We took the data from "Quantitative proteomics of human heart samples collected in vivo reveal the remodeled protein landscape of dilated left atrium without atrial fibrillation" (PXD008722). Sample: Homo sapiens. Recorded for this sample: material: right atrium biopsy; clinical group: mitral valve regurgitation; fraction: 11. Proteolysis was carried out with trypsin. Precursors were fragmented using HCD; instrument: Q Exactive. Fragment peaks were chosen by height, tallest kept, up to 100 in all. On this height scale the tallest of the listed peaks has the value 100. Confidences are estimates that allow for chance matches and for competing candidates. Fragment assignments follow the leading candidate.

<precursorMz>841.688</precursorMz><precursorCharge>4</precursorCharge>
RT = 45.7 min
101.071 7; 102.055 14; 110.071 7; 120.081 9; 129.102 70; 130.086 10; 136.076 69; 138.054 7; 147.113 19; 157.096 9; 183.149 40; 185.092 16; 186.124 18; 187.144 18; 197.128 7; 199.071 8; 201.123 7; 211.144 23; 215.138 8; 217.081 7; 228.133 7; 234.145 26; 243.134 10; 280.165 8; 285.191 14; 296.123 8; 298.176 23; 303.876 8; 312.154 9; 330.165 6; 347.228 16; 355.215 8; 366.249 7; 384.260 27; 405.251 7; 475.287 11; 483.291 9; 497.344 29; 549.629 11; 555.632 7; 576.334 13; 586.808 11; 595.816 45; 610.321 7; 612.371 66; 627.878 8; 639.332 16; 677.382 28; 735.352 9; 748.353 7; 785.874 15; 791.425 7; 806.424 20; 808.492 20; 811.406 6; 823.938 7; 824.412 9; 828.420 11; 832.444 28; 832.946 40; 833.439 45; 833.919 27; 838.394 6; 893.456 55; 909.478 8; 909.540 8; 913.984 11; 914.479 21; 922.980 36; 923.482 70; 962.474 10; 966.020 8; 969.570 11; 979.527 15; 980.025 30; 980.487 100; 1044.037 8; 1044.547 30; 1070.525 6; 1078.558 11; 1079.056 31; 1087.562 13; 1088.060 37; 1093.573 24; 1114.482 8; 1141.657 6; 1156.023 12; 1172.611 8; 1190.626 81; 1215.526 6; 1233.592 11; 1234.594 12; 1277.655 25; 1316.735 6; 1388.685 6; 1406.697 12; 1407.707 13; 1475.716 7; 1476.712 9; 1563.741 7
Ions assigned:
  101.071 imm. Q
  102.055 imm. E
  129.102 a2
  130.086 y1-NH3
  136.076 imm. Y
  147.113 y1
  157.096 b2
  183.149 internal PL-CO
  185.092 internal SP
  186.124 internal GK
  197.128 internal PV
  199.071 internal ES-H2O
  201.123 internal VT
  211.144 internal PL
  215.138 internal LE-CO
  217.081 internal ES
  234.145 y2
  243.134 internal LE
  285.191 b3
  298.176 b6-NH3++
  312.154 internal DPV
  330.165 internal LES
  347.228 y3
  355.215 b7++
  366.249 b4-H2O
  384.260 b4
  475.287 y4
  483.291 internal PVTGK
  497.344 b5
  576.334 y5
  586.808 y11-H2O++
  595.816 y11++
  612.371 b6
  639.332 y12++
  677.382 y6
  806.424 y7
  808.492 b8
  832.444 b17-H2O++
  832.946 b17-H2O++ isotope
  893.456 y8
  909.540 b9
  913.984 b18-H2O++
  914.479 b18-H2O++ isotope
  922.980 b18++
  923.482 b18++ isotope
  962.474 y9-H2O
  979.527 b19++
  980.025 b19++ isotope
  980.487 y9
  1044.037 b20++
  1078.558 b21-H2O++
  1079.056 b21-NH3++
  1087.562 b21++
  1093.573 y10
  1172.611 y11-H2O
  1190.626 y11
  1277.655 y12
  1388.685 y13-H2O
  1406.697 y13
  1407.707 y13 isotope
Best hit: VGKVIDPVTGKPC[Carbamidomethyl]AGTTYLESPLSSETTQLSK (prob. 99%)
Mods: carbamidomethylation on C13; Molecular formula: C146H243N37O51S; Calculated monoisotopic mass: 3362.7279 Da; Intensity explained: 76%; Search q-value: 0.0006; Species: Homo sapiens; Observed mass: 3362.723 Da